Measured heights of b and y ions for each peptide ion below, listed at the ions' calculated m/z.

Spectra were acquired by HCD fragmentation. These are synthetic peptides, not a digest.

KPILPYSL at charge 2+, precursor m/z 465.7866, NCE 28
132.102 = 0.61 (y1)
219.134 = 0.93 (y2)
226.155 = 0.06 (b2)
275.192 = 0.09 (b5^2)
339.239 = 0.17 (b3)
382.197 = 0.03 (y3)
400.239 = 0.08 (b7^2)
452.323 = 0.69 (b4)
479.250 = 0.21 (y4)
549.376 = 0.22 (b5)
592.334 = 0.05 (y5)
712.439 = 1.00 (b6)
799.471 = 0.64 (b7)

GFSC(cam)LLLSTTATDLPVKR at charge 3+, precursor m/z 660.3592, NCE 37
175.119 = 0.33 (y1)
205.097 = 0.37 (b2)
250.171 = 0.07 (y4^2)
292.129 = 0.09 (b3)
303.214 = 0.07 (y2)
306.713 = 0.05 (y5^2)
402.282 = 0.03 (y3)
414.751 = 0.06 (y7^2)
450.269 = 0.09 (y8^2)
452.160 = 0.03 (b4)
499.335 = 0.72 (y4)
500.793 = 0.09 (y9^2)
551.317 = 0.09 (y10^2)
565.244 = 0.03 (b5)
594.833 = 0.12 (y11^2)
612.419 = 1.00 (y5)
651.375 = 0.10 (y12^2)
707.917 = 0.03 (y13^2)
727.446 = 0.33 (y6)
764.459 = 0.03 (y14^2)
828.494 = 0.53 (y7)
899.531 = 0.48 (y8)
1000.579 = 0.41 (y9)
1101.626 = 0.25 (y10)
1188.658 = 0.55 (y11)
1301.742 = 0.18 (y12)
1414.826 = 0.04 (y13)

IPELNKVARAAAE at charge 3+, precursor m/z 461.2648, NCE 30
148.060 = 0.11 (y1)
211.144 = 0.03 (b2)
219.098 = 0.05 (y2)
340.187 = 0.06 (b3)
408.240 = 0.03 (y8^2)
465.262 = 0.02 (y9^2)
517.273 = 0.03 (y5)
521.804 = 0.13 (y10^2)
586.325 = 0.14 (y11^2)
588.310 = 0.28 (y6)
617.867 = 0.02 (b12^2)
634.852 = 1.00 (y12^2)
687.378 = 0.17 (y7)
695.409 = 0.02 (b6)
815.473 = 0.06 (y8)
929.516 = 0.08 (y9)
1042.600 = 0.06 (y10)
1171.643 = 0.01 (y11)